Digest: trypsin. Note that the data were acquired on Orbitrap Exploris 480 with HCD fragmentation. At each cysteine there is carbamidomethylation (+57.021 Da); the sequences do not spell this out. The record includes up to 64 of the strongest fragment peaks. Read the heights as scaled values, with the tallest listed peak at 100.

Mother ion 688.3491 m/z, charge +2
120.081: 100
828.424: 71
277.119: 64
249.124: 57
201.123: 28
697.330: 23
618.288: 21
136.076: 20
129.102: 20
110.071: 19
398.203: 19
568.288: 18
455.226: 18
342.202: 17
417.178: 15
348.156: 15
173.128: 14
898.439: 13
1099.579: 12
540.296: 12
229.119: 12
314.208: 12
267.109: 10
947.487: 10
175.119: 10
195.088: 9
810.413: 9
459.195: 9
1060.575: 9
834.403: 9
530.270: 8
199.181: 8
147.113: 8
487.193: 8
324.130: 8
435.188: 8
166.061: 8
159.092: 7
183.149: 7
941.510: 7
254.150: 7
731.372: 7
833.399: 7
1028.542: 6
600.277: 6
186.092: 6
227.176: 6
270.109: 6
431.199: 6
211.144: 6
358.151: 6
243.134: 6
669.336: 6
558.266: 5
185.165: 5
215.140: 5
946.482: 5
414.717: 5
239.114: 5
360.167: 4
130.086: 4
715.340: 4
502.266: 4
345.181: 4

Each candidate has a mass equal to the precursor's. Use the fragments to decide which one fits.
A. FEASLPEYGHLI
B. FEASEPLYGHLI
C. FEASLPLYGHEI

C. Matching b and y ions: 9 for A, 6 for B and 12 for C.

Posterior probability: 99%
Peak identities: 110.071 immonium H, 120.081 immonium F, 136.076 immonium Y, 173.128 internal SL-CO, 183.149 internal LP-CO, 195.088 internal GH, 201.123 internal SL, 211.144 internal LP, 239.114 internal HE-CO, 243.134 y2-H2O, 249.124 a2, 267.109 internal HE, 277.119 b2, 324.130 internal GHE, 348.156 b3, 358.151 internal YGH, 398.203 y3, 414.717 y7++, 417.178 b4-H2O, 435.188 b4, 455.226 y4, 487.193 internal YGHE, 568.288 internal PLYGH, 600.277 y5-H2O, 618.288 y5, 697.330 internal PLYGHE, 731.372 y6, 810.413 y7-H2O, 828.424 y7, 941.510 y8, 1028.542 y9, 1099.579 y10